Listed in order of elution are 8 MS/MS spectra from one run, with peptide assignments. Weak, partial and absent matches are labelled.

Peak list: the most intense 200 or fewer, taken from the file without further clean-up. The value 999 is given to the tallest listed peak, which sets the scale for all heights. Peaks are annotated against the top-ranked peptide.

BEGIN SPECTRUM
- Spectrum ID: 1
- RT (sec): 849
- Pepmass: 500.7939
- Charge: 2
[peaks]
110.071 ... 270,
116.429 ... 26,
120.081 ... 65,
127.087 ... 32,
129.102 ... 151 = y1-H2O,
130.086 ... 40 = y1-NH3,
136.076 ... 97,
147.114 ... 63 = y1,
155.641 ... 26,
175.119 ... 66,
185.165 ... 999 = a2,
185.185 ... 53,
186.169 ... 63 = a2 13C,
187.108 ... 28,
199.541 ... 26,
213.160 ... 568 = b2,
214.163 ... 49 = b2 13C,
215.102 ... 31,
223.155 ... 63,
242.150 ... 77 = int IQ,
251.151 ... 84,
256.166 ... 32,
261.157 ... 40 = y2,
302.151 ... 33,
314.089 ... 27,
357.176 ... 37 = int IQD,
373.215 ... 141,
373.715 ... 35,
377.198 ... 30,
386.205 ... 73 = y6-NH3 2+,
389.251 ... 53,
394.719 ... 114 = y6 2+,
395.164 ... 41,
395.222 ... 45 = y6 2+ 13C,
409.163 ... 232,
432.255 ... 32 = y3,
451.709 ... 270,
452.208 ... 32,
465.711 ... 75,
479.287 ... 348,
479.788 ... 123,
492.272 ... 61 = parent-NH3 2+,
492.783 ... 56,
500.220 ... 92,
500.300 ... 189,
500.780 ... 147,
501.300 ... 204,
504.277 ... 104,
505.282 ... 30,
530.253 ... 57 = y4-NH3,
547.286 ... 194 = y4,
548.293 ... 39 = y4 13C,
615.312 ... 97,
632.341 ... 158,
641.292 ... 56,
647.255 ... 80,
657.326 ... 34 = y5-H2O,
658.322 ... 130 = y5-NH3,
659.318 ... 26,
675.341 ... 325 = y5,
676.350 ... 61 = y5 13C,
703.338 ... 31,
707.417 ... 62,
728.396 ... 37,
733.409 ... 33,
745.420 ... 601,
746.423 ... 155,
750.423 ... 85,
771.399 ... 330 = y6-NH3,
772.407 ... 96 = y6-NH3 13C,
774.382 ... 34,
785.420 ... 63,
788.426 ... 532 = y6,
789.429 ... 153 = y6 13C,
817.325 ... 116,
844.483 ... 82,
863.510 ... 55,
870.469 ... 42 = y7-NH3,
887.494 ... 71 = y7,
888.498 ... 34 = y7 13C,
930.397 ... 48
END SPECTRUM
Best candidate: LVIQDK[Carbamyl]NK
Probability: 0.85
Theoretical neutral mass: 999.5713 Da
Protein's organism: Homo sapiens
Residues the ladder does not order: none

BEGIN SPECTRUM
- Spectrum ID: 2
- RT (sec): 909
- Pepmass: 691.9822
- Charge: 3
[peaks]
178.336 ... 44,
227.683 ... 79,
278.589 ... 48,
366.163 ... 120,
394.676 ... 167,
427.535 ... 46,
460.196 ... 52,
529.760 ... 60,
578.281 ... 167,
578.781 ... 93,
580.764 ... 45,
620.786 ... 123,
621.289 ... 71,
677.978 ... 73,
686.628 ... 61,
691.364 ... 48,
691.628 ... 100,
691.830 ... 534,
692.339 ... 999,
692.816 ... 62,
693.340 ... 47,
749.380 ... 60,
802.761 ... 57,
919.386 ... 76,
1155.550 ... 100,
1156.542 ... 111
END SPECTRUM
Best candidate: no confident match

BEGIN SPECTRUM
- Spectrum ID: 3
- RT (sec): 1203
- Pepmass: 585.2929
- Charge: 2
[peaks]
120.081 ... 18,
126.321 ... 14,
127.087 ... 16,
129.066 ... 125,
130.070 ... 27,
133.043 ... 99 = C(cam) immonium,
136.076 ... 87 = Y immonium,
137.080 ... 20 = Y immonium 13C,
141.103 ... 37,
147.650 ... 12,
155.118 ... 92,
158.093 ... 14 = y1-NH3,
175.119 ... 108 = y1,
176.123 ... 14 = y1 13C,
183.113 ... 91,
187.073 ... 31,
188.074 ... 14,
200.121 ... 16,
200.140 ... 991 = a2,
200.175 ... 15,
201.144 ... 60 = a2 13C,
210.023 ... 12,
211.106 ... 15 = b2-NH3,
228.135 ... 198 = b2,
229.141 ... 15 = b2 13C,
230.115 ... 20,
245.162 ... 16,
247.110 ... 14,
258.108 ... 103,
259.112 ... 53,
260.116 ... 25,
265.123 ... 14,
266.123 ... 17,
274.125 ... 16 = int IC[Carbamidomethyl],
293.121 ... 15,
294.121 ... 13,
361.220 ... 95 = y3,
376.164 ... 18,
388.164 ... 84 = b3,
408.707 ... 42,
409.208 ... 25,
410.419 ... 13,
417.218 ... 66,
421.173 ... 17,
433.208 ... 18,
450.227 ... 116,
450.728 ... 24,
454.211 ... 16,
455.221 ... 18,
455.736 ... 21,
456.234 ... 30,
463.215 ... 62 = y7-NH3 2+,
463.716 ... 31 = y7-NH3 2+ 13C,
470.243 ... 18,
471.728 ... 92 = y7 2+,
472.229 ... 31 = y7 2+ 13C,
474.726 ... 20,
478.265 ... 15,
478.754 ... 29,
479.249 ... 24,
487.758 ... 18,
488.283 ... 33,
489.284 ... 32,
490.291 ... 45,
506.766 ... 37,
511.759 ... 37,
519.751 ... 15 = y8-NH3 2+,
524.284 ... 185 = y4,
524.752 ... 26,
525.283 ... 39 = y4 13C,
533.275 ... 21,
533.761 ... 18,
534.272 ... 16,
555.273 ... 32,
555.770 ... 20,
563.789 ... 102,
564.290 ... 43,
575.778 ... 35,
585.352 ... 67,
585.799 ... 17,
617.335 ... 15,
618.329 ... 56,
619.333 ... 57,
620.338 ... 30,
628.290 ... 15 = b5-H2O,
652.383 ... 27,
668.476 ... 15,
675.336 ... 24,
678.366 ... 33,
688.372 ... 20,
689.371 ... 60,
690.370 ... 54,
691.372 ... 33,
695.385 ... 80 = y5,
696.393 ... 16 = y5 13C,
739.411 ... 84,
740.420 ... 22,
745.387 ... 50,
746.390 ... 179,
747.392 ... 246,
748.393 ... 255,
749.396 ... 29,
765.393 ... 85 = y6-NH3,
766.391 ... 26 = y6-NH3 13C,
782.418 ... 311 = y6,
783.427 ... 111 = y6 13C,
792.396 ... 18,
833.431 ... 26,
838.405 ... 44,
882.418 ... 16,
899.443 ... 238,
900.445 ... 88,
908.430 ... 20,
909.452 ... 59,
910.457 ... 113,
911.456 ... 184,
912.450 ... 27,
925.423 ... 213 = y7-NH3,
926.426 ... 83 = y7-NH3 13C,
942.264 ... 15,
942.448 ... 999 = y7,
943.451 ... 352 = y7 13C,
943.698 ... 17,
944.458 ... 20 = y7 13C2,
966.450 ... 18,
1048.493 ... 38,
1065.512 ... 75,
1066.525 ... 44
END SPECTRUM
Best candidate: NIC[Carbamidomethyl]SK[Carbamyl]YSVR
Probability: 0.90
Theoretical neutral mass: 1168.5659 Da
Protein's organism: Homo sapiens
Residues the ladder does not order: N1-I2, S7-V8

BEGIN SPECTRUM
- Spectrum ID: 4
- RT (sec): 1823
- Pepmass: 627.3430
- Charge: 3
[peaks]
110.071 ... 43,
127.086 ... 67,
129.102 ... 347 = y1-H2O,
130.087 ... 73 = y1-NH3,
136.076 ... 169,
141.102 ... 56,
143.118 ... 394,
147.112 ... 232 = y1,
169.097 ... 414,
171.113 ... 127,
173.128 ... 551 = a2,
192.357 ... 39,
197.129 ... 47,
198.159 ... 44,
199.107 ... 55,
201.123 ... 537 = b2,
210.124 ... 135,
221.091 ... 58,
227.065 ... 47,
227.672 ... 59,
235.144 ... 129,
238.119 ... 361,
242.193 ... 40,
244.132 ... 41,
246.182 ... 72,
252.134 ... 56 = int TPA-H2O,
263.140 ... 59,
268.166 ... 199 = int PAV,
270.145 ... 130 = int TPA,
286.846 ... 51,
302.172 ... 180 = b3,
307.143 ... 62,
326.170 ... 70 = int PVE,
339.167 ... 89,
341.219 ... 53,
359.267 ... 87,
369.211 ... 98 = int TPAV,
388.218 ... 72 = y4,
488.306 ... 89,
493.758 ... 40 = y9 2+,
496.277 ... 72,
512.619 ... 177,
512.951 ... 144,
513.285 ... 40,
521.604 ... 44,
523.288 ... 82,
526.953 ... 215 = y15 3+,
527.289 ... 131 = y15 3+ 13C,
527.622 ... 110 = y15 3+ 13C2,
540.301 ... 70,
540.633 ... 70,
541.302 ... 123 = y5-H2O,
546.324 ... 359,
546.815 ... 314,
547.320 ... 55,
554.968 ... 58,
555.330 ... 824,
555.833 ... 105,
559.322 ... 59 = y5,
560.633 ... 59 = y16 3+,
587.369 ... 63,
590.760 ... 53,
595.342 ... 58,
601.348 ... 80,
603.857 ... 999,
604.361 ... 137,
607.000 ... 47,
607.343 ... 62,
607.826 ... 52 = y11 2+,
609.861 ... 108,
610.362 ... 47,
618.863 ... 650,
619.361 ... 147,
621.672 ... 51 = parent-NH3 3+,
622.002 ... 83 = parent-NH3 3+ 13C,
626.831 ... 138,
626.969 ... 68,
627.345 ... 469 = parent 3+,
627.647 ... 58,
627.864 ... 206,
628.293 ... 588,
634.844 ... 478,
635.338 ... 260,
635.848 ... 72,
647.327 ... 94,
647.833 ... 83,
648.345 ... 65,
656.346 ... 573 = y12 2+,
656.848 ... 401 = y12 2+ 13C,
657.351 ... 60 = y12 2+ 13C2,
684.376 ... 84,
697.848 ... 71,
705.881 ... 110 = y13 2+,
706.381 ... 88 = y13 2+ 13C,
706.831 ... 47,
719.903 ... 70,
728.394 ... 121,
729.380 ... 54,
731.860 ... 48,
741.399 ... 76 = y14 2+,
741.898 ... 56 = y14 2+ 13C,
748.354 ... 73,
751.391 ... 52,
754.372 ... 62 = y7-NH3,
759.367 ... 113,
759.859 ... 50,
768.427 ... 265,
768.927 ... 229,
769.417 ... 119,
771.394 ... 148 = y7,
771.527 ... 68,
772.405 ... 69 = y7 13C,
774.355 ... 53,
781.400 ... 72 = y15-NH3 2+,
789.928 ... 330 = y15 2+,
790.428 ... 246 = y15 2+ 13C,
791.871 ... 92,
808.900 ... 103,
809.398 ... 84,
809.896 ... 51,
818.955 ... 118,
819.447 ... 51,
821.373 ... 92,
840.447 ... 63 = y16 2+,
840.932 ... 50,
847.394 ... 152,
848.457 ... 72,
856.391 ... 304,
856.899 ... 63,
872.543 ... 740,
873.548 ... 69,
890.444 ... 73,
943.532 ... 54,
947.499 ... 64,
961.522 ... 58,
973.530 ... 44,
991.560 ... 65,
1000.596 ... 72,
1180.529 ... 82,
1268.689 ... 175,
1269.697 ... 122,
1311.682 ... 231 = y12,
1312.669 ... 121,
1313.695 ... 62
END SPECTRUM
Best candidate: SLTPAVPVESKPDK[Carbamyl]PSGK
Probability: 0.85
Theoretical neutral mass: 1879.0051 Da
Protein's organism: Homo sapiens
Residues the ladder does not order: S1-L2, V8-E9, S10-K11, P12-D13, P15-G17

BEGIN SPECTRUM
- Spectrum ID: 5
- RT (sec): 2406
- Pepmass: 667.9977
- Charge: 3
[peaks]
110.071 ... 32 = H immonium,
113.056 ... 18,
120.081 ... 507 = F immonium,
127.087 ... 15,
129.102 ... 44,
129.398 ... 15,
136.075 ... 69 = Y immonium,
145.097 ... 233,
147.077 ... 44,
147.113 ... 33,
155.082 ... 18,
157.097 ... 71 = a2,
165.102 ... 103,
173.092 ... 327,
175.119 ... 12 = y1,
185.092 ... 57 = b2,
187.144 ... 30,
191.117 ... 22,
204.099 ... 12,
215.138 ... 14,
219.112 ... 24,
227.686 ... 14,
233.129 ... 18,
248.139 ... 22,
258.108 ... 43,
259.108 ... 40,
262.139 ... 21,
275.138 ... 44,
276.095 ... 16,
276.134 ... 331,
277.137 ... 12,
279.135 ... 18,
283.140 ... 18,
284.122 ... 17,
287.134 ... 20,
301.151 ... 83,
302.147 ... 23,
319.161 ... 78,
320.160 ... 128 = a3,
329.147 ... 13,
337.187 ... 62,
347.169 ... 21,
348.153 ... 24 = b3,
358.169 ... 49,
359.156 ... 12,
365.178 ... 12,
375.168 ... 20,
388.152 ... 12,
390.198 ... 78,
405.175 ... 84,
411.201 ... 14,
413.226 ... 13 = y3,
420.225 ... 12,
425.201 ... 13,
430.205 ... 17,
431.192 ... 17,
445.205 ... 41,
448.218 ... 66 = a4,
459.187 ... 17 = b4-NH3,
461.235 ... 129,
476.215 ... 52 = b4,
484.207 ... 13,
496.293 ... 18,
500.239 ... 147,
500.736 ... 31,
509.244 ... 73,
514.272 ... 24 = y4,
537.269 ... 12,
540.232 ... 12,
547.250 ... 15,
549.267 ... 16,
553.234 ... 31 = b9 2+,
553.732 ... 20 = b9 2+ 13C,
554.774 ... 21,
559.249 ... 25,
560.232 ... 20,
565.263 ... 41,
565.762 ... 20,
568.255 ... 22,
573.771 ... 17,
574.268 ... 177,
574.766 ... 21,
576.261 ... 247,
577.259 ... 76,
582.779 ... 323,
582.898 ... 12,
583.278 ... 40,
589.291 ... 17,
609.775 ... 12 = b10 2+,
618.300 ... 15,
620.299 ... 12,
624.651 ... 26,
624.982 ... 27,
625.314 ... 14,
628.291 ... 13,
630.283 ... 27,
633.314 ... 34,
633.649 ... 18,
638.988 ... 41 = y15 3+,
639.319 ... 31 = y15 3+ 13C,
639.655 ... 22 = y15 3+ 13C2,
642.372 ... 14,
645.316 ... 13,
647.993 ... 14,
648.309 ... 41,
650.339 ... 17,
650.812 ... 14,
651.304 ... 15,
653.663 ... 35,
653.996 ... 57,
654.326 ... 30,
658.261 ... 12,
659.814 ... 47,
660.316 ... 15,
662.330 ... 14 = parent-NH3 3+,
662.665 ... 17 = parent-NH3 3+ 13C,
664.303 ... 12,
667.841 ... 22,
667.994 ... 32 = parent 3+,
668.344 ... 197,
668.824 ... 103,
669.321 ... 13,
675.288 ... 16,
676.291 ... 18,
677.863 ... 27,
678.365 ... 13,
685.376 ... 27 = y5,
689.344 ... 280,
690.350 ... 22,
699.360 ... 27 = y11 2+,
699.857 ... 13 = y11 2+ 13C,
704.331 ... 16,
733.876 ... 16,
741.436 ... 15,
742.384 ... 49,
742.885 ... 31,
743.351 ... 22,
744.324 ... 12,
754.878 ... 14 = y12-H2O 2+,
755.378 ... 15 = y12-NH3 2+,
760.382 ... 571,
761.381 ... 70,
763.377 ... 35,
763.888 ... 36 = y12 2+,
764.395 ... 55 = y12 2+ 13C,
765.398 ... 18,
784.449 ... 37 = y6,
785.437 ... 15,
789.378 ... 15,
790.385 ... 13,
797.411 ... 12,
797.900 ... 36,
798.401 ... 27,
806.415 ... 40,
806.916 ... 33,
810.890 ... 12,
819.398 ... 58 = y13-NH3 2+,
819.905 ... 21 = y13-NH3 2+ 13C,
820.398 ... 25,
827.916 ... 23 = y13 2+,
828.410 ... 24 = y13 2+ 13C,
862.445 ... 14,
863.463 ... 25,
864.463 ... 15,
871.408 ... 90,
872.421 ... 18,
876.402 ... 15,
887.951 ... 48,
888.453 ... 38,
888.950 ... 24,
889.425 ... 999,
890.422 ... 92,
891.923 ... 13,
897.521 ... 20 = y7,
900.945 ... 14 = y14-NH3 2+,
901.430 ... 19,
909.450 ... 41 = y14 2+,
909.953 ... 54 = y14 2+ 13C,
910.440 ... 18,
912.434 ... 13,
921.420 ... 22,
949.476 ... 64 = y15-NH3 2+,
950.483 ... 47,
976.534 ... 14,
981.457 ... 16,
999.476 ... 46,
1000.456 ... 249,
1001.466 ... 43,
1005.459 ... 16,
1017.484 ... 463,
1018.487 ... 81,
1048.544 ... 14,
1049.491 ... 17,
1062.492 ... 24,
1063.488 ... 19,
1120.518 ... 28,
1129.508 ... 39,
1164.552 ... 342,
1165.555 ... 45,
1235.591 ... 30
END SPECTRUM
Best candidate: SPYQEFTDHLVK[Carbamyl]THTR
Probability: 0.70

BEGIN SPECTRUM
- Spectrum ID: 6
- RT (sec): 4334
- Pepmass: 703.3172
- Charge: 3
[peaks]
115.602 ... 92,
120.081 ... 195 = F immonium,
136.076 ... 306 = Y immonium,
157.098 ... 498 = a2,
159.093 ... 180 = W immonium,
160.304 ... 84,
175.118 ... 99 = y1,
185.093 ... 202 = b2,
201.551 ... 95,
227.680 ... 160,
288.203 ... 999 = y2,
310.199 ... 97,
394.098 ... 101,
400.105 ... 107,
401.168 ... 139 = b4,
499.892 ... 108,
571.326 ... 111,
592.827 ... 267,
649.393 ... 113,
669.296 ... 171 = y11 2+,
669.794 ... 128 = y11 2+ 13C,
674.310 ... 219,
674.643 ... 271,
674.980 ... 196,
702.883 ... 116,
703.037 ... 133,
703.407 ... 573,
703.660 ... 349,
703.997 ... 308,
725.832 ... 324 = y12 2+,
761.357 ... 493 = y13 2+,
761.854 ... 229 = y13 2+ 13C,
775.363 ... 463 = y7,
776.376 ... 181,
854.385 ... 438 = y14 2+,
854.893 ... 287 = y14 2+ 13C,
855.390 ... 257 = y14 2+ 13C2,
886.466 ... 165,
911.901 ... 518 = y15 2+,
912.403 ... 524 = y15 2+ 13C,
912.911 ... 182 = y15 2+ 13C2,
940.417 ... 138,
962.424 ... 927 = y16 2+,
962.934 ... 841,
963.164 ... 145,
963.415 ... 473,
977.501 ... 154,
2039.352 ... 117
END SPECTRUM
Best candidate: SPTDWALFTYEGNSNDIR and a sodium ion in place of a proton (+21.982 Da), position not fixed by the fragments
Probability: 0.90
Protein's organism: Homo sapiens

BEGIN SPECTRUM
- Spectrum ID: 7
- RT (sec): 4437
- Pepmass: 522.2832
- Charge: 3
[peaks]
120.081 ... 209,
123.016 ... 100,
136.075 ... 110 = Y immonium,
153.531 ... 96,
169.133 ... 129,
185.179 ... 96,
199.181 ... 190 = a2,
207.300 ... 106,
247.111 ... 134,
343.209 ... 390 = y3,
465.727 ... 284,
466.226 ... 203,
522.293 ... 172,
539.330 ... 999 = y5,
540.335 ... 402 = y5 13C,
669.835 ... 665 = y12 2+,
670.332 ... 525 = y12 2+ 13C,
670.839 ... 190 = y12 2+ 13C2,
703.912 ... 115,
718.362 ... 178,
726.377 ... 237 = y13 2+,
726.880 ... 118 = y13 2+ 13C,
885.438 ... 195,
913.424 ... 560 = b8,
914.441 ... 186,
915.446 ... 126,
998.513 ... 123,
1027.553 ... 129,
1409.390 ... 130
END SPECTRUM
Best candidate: LLDAVDTYIPVPAR, carrying a sodium ion in place of a proton (+21.982 Da) at an undetermined site
Probability: 0.40

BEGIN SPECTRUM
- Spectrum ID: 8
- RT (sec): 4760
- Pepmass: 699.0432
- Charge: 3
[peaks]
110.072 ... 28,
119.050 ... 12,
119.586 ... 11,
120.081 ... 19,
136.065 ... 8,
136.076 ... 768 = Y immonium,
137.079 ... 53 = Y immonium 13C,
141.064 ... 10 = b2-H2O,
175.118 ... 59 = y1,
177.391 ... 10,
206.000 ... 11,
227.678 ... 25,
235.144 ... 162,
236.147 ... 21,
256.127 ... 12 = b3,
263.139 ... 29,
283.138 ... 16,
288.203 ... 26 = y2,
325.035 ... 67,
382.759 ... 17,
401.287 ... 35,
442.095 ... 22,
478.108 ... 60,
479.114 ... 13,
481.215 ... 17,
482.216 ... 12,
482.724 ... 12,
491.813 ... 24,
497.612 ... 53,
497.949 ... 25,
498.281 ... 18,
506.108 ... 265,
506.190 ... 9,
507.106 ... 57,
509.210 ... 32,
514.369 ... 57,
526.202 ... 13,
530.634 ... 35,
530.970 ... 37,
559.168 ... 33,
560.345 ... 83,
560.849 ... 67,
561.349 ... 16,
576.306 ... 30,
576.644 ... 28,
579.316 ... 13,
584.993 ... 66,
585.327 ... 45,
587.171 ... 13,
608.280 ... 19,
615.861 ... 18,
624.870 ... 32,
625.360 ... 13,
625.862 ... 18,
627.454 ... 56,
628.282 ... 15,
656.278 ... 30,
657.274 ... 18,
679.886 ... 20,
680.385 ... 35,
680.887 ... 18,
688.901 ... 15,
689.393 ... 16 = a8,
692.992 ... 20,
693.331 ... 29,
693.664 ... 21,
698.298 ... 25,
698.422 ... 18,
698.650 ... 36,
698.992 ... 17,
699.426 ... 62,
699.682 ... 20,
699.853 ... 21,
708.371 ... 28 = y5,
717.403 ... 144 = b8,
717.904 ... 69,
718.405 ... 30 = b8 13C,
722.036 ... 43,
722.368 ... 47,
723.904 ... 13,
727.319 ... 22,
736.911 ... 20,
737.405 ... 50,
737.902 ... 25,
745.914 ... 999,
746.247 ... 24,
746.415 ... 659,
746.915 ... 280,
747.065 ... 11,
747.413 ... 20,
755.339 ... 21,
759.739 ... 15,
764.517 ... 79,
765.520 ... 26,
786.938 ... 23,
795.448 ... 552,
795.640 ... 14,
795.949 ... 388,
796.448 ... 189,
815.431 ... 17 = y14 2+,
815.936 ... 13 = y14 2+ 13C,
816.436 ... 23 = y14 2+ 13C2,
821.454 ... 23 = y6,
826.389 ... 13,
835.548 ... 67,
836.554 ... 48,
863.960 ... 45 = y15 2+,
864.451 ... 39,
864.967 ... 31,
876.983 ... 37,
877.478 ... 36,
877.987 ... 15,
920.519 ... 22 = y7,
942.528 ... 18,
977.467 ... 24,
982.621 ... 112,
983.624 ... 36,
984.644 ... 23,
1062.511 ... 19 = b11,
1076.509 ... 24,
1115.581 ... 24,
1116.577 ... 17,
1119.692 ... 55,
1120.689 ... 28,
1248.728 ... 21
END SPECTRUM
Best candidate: TGPLPPGPPPEIVIYQELR, carrying a sodium ion in place of a proton (+21.982 Da) at an undetermined site
Probability: 0.75

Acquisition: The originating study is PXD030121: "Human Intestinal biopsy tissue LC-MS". The sample was obtained from Homo sapiens. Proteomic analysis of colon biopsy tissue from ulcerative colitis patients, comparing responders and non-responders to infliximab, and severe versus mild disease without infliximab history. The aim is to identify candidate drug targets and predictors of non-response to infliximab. The sample: material: colon biopsy tissue; clinical group: severe ulcerative colitis; treatment: none (no infliximab history). Digestion enzyme: trypsin. Mass spectrometer: Orbitrap Exploris 480. Fragmentation method: HCD.